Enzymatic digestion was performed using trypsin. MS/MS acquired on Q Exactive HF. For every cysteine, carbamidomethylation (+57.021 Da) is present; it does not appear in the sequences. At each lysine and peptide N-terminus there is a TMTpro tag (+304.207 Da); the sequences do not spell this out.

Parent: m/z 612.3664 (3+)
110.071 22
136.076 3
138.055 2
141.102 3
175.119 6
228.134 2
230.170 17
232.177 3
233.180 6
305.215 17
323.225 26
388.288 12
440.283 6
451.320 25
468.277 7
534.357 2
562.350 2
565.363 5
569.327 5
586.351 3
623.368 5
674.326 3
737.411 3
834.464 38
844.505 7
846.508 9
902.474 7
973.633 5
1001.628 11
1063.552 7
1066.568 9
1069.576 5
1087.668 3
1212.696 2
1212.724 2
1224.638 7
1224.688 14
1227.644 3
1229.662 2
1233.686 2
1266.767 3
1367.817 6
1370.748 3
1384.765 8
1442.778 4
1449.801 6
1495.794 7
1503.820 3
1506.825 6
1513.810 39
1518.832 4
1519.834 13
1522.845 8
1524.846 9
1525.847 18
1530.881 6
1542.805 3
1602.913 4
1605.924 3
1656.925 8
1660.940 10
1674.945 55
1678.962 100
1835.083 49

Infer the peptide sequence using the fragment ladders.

The precursor, m/z 612.3664 with charge state 3+, has neutral mass 1834.077 Da.

y series, read from the C-terminus, starting from water plus a proton (19.018):
y1 451.320: +432.302 = K(+304.21)
y3 623.368: +172.048 = a mass that would fit D + G
y4 737.411: +114.043 = N
y5 834.464: +97.053 = P
y6 1266.767: +432.303 = K(+304.21)
y7 1367.817: +101.050 = T
Step from the last y ion to MH+: 467.27 = Y with the terminal +304.21

b series | from N-terminus | start H+ (1.007):
b1 468.277: +467.270 = Y with the terminal +304.21
b2 569.327: +101.050 = T
b3 1001.628: +432.301 = K(+304.21)
b5 1212.724: +211.096 = a mass that would fit N + P
b7 1384.765: +172.041 = a mass that would fit D + G
End of the b ladder to MH+ - H2O: 432.31 = K(+304.21)

So far the sequence reads YTKPN<gap 172.041>K, with masses in place of the unread parts.

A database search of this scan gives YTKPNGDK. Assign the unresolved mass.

The gap of 172.041 is GD, calculated 172.048.
Calculated mass 1834.077 Da; observed 1834.077 Da.

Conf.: almost certain, 99%
Explained peaks: Imm-Y at 136.076, tag ion at 305.215, a_1 at 440.283, y_1 at 451.320, b_1 at 468.277, b_2 at 569.327, y_3 at 623.368, y_4 at 737.411, y_5 at 834.464, a_3 at 973.633, b_3 at 1001.628, b_5 at 1212.724, y_6 at 1266.767, y_7 at 1367.817, b_7 at 1384.765, p at 1835.083